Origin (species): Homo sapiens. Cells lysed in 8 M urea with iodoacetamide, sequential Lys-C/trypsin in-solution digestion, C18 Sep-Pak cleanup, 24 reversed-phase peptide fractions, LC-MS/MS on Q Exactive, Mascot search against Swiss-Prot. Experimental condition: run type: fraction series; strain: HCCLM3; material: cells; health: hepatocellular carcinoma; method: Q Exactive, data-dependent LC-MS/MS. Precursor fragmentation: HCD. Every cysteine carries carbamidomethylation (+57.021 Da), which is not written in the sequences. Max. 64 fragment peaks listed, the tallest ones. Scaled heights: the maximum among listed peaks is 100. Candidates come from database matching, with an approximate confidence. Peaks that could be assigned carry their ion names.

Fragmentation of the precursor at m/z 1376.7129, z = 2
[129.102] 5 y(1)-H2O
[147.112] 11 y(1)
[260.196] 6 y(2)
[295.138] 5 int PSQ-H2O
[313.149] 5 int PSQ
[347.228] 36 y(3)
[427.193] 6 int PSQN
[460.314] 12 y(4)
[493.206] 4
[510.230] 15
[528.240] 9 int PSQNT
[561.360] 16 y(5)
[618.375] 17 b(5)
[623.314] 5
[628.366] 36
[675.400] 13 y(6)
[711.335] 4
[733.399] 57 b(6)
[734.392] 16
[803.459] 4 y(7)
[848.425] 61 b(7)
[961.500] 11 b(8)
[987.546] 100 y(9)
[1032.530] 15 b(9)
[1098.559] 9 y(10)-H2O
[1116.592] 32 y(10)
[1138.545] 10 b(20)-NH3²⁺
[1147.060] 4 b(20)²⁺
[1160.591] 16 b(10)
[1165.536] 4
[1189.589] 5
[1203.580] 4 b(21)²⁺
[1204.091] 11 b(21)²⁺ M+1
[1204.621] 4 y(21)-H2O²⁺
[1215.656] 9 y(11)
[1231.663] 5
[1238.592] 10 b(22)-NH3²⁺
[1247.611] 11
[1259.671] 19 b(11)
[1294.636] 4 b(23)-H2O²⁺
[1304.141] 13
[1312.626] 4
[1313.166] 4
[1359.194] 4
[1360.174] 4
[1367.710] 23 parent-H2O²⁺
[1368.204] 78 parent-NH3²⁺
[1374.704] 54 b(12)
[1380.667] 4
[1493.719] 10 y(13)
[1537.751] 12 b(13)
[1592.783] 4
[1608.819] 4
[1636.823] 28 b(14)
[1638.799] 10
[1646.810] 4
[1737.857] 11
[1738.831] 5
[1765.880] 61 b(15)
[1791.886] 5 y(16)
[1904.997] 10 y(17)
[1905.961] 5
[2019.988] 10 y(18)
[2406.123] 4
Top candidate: RGIYKDDIAQVDYVEPSQNTISLK
How sure: near certain
Chemical formula: C121H194N32O41; Precursor mass error: +1.2 ppm; Backbone bonds with an ion: 18 of 23; Protein: Transcription elongation factor SPT5 (SUPT5H, O00267); Position in protein: 283-306; Species: Homo sapiens; Neutral mass: 2751.411 Da; Residues whose order the peaks leave open: R1-K5, P16-S17